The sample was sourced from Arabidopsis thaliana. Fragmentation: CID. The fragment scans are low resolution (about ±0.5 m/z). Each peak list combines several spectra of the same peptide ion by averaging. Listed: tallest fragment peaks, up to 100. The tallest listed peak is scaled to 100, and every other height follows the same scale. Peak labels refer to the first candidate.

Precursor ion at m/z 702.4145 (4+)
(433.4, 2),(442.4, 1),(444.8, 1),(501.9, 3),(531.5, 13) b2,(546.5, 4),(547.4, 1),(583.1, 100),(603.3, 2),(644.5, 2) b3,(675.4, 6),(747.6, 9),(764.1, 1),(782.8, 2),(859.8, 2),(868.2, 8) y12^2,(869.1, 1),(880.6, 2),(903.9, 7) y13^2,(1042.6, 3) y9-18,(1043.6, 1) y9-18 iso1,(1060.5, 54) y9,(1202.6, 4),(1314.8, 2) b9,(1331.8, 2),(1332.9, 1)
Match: [iTRAQ8plex]-LLIEDLAELK[iTRAQ8plex]PTIFC[Carbamidomethyl]AVPR
Estimated confidence: 0.90
PTMs: an iTRAQ 8-plex tag on the N-terminus, an iTRAQ 8-plex tag on K10 and carbamidomethylation on C15
Elemental formula: C115[13C]14H216N30[15N]2O34S
Bond coverage: 6 of 18
Organism: Arabidopsis thaliana